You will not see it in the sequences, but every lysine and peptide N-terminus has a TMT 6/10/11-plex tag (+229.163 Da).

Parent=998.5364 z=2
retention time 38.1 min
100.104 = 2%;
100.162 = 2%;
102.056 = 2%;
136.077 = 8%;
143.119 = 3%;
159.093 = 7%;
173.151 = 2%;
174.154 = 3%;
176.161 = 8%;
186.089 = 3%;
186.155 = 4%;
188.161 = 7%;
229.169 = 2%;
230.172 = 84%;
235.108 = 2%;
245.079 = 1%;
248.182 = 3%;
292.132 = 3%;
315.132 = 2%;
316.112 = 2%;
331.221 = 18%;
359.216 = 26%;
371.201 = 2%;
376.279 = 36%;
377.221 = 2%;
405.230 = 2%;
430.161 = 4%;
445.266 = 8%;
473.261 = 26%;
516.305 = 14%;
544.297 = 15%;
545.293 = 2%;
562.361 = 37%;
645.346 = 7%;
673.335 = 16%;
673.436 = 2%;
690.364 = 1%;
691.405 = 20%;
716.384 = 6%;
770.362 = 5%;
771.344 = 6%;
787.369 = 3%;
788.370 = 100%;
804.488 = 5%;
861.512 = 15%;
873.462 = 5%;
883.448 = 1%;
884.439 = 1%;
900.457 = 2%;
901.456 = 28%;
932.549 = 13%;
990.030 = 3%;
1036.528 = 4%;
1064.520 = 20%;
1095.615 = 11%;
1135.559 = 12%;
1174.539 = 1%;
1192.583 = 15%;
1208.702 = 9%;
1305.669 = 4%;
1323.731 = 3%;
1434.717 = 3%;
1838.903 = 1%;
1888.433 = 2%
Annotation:
- 102.056: Imm-E
- 136.077: Imm-Y
- 159.093: Imm-W
- 186.089: int NA
- 230.172: whole tag
- 235.108: int YA
- 245.079: int ED
- 292.132: int YAG
- 315.132: int NAE
- 331.221: a1
- 359.216: b1
- 376.279: y1
- 430.161: int NAED
- 445.266: a2
- 473.261: b2
- 516.305: a3
- 544.297: b3
- 562.361: y2
- 691.405: y3
- 770.362: b5-H2O
- 771.344: b5-NH3
- 788.370: b5
- 804.488: y4
- 861.512: y5
- 873.462: a6
- 883.448: b6-H2O
- 901.456: b6
- 932.549: y6
- 990.030: parent-NH3²⁺
- 1036.528: a7
- 1064.520: b7
- 1095.615: y7
- 1135.559: b8
- 1192.583: b9
- 1208.702: y8
- 1305.669: b10
- 1323.731: y9
- 1434.717: b11
Potential peptides:
1. ENAEDIYAGIEWK | secure
Chemical formula: C85[13C]8H140N18[15N]2O28
Calculated monoisotopic mass: 1995.0355 Da
Precursor mass error: +11.4 ppm
Share of listed intensity explained: 87%
Observed mass: 1995.058 Da
Order not shown by the fragments: none

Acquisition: Peptides were produced with trypsin as the protease. Fragmentation method: HCD.